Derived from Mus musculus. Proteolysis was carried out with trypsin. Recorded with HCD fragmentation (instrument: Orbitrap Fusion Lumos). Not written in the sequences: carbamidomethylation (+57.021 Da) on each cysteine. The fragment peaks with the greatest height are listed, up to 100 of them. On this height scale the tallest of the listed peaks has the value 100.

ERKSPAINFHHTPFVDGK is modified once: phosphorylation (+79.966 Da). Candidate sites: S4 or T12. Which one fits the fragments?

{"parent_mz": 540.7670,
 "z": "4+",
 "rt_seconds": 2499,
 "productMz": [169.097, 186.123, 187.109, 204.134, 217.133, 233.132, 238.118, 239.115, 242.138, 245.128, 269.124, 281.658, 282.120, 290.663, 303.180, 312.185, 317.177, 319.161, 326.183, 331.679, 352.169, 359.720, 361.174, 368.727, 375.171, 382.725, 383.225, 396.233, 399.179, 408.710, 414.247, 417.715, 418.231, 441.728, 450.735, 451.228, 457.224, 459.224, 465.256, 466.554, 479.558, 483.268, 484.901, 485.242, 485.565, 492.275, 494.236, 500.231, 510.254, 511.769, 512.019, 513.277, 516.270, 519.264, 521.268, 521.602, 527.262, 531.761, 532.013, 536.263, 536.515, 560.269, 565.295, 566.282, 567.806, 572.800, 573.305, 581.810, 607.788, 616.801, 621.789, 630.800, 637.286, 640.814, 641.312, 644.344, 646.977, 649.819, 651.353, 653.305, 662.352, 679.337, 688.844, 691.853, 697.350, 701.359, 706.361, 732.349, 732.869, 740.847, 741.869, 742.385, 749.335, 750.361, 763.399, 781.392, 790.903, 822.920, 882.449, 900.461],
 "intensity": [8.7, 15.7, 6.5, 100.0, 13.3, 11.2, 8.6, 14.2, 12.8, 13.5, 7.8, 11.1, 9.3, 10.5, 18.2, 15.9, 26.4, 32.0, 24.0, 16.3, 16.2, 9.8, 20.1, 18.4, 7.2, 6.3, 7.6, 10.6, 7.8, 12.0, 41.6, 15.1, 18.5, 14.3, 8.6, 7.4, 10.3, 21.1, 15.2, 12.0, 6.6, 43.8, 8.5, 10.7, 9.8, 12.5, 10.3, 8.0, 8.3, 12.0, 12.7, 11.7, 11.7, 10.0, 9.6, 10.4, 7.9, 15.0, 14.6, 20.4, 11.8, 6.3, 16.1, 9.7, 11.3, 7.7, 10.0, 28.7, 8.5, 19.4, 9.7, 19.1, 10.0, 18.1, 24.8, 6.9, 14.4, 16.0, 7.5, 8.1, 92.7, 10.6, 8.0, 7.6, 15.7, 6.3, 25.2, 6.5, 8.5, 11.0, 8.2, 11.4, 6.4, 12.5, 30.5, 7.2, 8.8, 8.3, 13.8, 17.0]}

Site: S4. Peptide: ERKS(ph)PAINFHHTPFVDGK. The observation of b10++ at 630.800, y12++ at 706.361 and y7+ at 763.399 is consistent with S4 and inconsistent with T12.

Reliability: 99%
Interpreted peaks: internal PA 169.097 | y2-H2O+ 186.123 | y2-NH3+ 187.109 | y2+ 204.134 | internal PF-CO 217.133 | internal HT 239.115 | b4-H3PO4++ 242.138 | internal PF 245.128 | b2-NH3+ 269.124 | b4-H2O++ 282.120 | b5-H3PO4++ 290.663 | y3+ 319.161 | b6-H3PO4++ 326.183 | y6++ 331.679 | b6++ 375.171 | b7-H3PO4++ 382.725 | b3-H2O+ 396.233 | internal NFH 399.179 | b3+ 414.247 | y4+ 418.231 | y8-H2O++ 441.728 | y8++ 450.735 | internal PFVD 459.224 | b11+++ 466.554 | b4-H3PO4+ 483.268 | b12+++ 500.231 | y9-H2O++ 510.254 | b9-H3PO4++ 513.277 | p-H3PO4++++ 516.270 | y9++ 519.264 | p-H2O++++ 536.263 | p-NH3++++ 536.515 | y5+ 565.295 | b10-H3PO4++ 581.810 | b10-H2O++ 621.789 | b10++ 630.800 | y11-H2O++ 640.814 | y11-NH3++ 641.312 | y6-H2O+ 644.344 | y11++ 649.819 | b6-H3PO4+ 651.353 | y6+ 662.352 | y12-H2O++ 697.350 | y12++ 706.361 | y13-H2O++ 732.869 | b12-H2O++ 740.847 | b6+ 749.335 | y7+ 763.399 | y14-H2O++ 781.392 | b14-H3PO4++ 822.920 | y8-H2O+ 882.449 | y8+ 900.461